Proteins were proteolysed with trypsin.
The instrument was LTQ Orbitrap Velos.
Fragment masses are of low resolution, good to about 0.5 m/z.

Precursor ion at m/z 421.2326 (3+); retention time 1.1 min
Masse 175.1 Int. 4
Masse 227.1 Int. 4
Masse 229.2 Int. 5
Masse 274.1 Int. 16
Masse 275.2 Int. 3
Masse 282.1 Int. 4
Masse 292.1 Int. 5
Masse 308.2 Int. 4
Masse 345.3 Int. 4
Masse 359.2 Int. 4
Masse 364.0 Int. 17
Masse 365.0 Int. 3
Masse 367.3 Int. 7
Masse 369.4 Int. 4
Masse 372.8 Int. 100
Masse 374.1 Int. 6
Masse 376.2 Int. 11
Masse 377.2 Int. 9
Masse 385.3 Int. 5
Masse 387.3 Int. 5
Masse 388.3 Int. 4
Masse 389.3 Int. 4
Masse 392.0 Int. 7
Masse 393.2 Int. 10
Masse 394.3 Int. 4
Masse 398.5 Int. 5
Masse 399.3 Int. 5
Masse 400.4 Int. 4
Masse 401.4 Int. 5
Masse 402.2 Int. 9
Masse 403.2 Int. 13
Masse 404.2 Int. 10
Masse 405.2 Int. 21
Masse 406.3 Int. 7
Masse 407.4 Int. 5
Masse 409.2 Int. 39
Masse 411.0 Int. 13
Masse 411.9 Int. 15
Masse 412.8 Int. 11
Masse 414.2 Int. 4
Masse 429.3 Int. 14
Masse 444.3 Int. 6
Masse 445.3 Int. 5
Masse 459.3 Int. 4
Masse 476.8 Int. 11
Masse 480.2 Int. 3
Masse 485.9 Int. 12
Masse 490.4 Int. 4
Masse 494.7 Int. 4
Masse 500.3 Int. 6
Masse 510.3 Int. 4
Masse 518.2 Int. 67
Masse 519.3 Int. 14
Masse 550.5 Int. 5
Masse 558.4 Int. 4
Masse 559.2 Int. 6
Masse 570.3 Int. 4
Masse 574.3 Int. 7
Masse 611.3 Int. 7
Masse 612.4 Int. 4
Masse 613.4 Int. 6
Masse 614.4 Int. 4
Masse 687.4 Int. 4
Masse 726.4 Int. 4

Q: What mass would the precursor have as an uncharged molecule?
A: Taking the proton mass 1.00728 off the m/z and then multiplying by 3 gives 1260.676 Da.

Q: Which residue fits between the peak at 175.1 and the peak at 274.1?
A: The observed gap, 99.0, agrees with the residue mass of valine (V), 99.1.

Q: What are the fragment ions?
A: 175.1 = y1, 274.1 = y2, 444.3 = y4, 558.4 = y5, 372.8 = y7++, 292.1 = b3, 405.2 = b4, 518.2 = b5, 409.2 = b8++, 476.8 = y9-H2O++, 429.3 = y8++ or b9-H2O++, 485.9 = y9++ or b10-H2O++, 406.3 = b4 iso1, 519.3 = b5 iso1

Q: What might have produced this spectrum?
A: GSFLIDANGIVR
Confidence: confident

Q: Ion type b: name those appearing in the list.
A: b3, b4, b5 and b8.

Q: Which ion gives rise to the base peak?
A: The peak at m/z 372.8 belongs to y7++, i.e. the last 7 residues (DANGIVR), charge 2+.

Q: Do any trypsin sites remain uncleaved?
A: No missed sites.